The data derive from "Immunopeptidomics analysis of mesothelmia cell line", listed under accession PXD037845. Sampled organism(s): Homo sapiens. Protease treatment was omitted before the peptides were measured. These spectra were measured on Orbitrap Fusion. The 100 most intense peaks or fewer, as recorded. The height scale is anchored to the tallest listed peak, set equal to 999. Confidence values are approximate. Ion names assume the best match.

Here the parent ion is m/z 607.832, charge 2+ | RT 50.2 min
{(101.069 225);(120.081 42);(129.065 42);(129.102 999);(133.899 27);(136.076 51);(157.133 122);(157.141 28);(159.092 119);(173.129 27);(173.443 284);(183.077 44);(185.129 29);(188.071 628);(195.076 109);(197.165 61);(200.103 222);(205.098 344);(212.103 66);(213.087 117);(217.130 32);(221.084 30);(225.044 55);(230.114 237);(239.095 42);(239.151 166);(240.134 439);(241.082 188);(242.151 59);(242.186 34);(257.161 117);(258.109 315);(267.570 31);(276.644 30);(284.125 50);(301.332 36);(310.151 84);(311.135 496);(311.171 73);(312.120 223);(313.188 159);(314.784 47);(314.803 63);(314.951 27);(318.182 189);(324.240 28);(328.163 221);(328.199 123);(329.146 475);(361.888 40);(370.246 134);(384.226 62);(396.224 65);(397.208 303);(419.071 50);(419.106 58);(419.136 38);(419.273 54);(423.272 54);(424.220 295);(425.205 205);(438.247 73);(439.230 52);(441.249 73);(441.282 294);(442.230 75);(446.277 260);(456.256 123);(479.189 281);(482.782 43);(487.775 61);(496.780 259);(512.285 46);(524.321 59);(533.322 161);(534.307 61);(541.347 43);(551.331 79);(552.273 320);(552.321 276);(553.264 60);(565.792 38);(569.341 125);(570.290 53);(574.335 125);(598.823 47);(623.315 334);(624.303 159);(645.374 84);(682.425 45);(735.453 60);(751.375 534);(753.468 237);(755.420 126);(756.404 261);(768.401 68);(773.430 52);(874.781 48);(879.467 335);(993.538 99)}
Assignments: y1 (205.098), y2 (318.182), y3 (446.277), y4 (574.335), y5 (645.374), y6 (773.430), b2 (258.109), b3 (329.146), b4 (442.230), b5 (570.290), y6-NH3 (756.404), b2-NH3 (241.082), b3-H2O (311.135), b3-NH3 (312.120), b4-H2O (424.220), b4-NH3 (425.205), b5-H2O (552.273), b5-NH3 (553.264), b6-H2O (623.315), b6-NH3 (624.303), b7-H2O (751.375), b8-H2O (879.467), b9-NH3 (993.538), b9-H2O 2+ (496.780), a1 (101.069), a2 (230.114), precursor-H2O 2+ (598.823), internal AI-CO (157.133), internal AI (185.129), internal QA (200.103), internal IQ (242.151), internal KI (242.186), internal QK (257.161), internal AIQ (313.188), internal QAQ (328.163), internal AQK (328.199), internal QKI (370.246), internal AIQA (384.226), internal IQAQ (441.249), internal AQKI (441.282), internal QAQK (456.256), immonium W (159.092)
Leading candidate: QEAIQAQKIW 99%
Modifications: none
Share of listed intensity explained: 56%
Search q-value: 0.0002
From protein: Bromodomain-containing protein 8 (BRD8, Q9H0E9)
Organism: Homo sapiens
Order taken from the database: Q1-E2